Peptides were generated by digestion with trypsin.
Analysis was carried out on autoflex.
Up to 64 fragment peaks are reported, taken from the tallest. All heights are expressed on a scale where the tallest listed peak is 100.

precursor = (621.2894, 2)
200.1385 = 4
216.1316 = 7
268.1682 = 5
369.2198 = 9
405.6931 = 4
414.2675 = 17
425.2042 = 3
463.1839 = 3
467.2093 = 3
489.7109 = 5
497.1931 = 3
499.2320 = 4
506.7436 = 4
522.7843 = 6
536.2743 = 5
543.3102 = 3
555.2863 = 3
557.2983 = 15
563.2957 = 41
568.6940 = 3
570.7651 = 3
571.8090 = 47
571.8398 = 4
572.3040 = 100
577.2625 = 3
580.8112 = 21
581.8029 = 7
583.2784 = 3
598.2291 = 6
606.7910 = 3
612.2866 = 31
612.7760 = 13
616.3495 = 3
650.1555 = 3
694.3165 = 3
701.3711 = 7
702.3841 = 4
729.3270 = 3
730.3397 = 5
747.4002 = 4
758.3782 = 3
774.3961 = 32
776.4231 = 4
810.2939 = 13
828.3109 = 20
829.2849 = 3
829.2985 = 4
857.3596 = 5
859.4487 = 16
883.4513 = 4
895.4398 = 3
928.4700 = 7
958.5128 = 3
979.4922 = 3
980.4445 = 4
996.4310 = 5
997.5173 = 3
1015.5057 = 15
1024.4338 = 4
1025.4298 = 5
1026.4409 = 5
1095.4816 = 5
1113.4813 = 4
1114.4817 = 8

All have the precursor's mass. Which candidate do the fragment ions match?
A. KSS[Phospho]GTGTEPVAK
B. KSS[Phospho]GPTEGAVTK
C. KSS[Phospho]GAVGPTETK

It's A: KSS[Phospho]GTGTEPVAK. Matching the b and y ions to the spectrum gives 12 for A, 5 for B and 5 for C.

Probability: 95%
Ions assigned: 414.2675 = y4, 543.3102 = y5 +E, 701.3711 = y7 +GT, 859.4487 = y9 +GT, 1026.4409 = y10 +S[Phospho], 1113.4813 = y11 +S, 216.1316 = b2 +KS, 598.2291 = b6, 828.3109 = b8 +TE, 463.1839 = b9++ +P, 1024.4338 = b10 +V, 1095.4816 = b11 +A, 200.1385 = y2-H2O, 928.4700 = y10-H3PO4, 1015.5057 = y11-H3PO4, 730.3397 = b8-H3PO4, 810.2939 = b8-H2O, 996.4310 = a10, 572.3040 = parent-H3PO4++, 612.2866 = parent-H2O++, 612.7760 = parent-NH3++, 1025.4298 = b10 13C